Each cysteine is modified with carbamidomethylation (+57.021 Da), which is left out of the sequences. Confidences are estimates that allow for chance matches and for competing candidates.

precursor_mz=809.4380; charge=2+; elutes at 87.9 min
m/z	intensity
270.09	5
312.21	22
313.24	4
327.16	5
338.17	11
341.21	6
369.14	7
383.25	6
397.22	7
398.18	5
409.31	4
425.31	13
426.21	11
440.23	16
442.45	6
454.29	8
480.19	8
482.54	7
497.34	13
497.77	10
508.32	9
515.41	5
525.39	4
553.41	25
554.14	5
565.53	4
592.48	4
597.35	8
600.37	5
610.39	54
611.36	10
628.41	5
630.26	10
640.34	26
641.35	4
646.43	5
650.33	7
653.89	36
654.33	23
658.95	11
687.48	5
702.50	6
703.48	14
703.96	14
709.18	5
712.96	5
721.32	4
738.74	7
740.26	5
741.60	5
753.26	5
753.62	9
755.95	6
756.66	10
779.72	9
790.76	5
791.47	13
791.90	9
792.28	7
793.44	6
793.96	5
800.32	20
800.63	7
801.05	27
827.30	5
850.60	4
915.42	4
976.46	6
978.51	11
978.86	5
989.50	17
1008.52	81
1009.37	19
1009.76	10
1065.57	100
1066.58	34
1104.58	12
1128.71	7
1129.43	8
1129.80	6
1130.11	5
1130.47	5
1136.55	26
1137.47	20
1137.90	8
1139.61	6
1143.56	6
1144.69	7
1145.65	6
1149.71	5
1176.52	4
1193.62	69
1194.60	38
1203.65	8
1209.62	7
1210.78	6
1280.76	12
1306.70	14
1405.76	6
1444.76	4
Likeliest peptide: IVVIGAGPTGLCAAYR
Probability correct: 0.99
Modified residues: only the fixed ones
Chemical formula: C72H120N20O20S
Theoretical neutral mass: 1616.8708 Da
Bonds covered: 10 of 15
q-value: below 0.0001
Protein's organism: Prymnesium parvum
Peak labels: 312.21 b3, 338.17 y2, 409.31 y3, 425.31 b4, 454.29 a5, 480.19 y4, 525.39 a6, 553.41 b6, 592.48 b7-H2O, 597.35 y12++, 610.39 b7, 611.36 b7 13C, 640.34 y5, 641.35 y5 13C, 653.89 y13++, 703.48 y14++, 800.32 p-H2O++, 978.51 b11, 1008.52 y9, 1009.37 y9 13C, 1065.57 y10, 1066.58 y10 13C, 1136.55 y11, 1137.47 y11 13C, 1176.52 y12-NH3, 1193.62 y12, 1194.60 y12 13C, 1209.62 b13, 1210.78 b13 13C, 1280.76 b14, 1306.70 y13, 1405.76 y14

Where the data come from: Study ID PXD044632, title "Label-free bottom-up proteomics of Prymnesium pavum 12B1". Origin (species): Prymnesium parvum. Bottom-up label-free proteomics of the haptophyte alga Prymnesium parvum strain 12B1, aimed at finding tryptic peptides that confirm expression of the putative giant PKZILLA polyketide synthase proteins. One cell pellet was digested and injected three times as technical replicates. Sample details: strain: 12B1; material: lyophilized cell pellet; extract: tryptic peptides (urea/SDS lysate). The sample was digested using trypsin. Setup: Orbitrap Fusion, CID. MS2 resolution: low (0.5 m/z tolerance).